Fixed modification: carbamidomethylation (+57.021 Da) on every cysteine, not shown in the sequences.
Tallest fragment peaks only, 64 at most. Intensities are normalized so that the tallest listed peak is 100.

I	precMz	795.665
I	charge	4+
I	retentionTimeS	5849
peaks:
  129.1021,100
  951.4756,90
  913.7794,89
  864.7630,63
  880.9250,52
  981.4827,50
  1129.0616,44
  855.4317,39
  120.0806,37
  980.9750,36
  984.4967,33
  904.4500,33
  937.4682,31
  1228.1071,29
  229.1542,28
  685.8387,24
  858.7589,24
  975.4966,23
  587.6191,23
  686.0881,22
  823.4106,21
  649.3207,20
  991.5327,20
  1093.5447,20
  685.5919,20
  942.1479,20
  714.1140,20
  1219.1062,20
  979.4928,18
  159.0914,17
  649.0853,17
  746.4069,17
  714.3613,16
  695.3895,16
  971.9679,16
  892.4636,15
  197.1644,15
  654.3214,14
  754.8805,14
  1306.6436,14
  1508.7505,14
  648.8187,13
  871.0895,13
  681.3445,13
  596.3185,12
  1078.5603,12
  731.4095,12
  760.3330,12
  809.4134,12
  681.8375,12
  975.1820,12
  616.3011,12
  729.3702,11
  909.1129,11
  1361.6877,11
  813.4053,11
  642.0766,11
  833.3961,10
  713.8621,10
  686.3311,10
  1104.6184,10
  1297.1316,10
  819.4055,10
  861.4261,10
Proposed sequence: KIIFEDDRCLAFHDISPQAPTHFLVIP
Probability: 0.99
Modifications: only the fixed ones
Calculated mass: 3178.6274 Da
Intensity explained: 55%
Cleavages seen: 15 of 26
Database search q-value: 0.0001
Taxon: Homo sapiens
Residues whose order the peaks leave open: K1-D6, R8-A11, P17-Q18, P20-T21, I26-P27
Peak labels:
m/z 229.1542: y2
m/z 746.4069: b6
m/z 861.4261: b7
m/z 1361.6877: b11
m/z 681.3445: b11 2+
m/z 1508.7505: b12
m/z 754.8805: b12 2+
m/z 823.4106: b13 2+
m/z 880.9250: b14 2+
m/z 587.6191: b14 3+
m/z 937.4682: b15 2+
m/z 980.9750: b16 2+
m/z 654.3214: b16 3+
m/z 1093.5447: b18 2+
m/z 729.3702: b18 3+
m/z 1129.0616: b19 2+
m/z 1228.1071: b21 2+
m/z 864.7630: b22 3+
m/z 913.7794: b23 3+
m/z 951.4756: b24 3+
m/z 984.4967: b25 3+
m/z 1104.6184: y10-H2O
m/z 971.9679: b16-H2O 2+
m/z 1219.1062: b21-H2O 2+
m/z 596.3185: internal-PTHFL
m/z 695.3895: internal-PTHFLV
m/z 120.0806: imm. F
m/z 981.4827: b16 2+ M+1

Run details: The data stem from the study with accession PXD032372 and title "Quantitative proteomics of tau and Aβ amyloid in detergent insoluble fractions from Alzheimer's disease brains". Origin (species): Homo sapiens. Protease: Lys-N. Acquisition: HCD on Orbitrap Eclipse.